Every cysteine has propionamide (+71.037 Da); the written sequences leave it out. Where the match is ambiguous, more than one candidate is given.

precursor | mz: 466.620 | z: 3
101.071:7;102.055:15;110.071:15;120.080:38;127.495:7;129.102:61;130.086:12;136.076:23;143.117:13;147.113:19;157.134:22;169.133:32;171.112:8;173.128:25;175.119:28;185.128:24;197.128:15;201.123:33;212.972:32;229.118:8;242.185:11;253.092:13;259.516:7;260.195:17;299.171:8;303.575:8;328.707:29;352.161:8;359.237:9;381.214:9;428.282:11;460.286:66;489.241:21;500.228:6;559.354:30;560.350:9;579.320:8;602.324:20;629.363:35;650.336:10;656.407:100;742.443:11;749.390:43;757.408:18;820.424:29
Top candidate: SLKVSNIPVTAIR (0.99)
PTMs: none; Calculated monoisotopic mass: 1396.8402 Da; Explained intensity: 39%; Bond coverage: 8 of 12; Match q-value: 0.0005; Organism: Bos taurus
Fragment annotation:
- 656.407: y6
- 460.286: y4
- 629.363: b6
- 201.123: b2
- 559.354: y5
- 328.707: y6^2+
- 175.119: y1
- 173.128: a2
- 428.282: b4
- 742.443: b7
- 359.237: y3
Apparently also in the isolation window: IAFLQGER, charge 2, m/z 467.26; its peaks: b2 185.128, y4 489.241, y5 602.324, y6 749.390, y7 820.424

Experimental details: Taxon: Bos taurus. Recorded for this sample: strain: German Holstein; material: kidney cortex and medulla; medium: total mixed ration, 15% crude protein. Proteins were proteolysed with trypsin. MS/MS acquired on Q Exactive HF.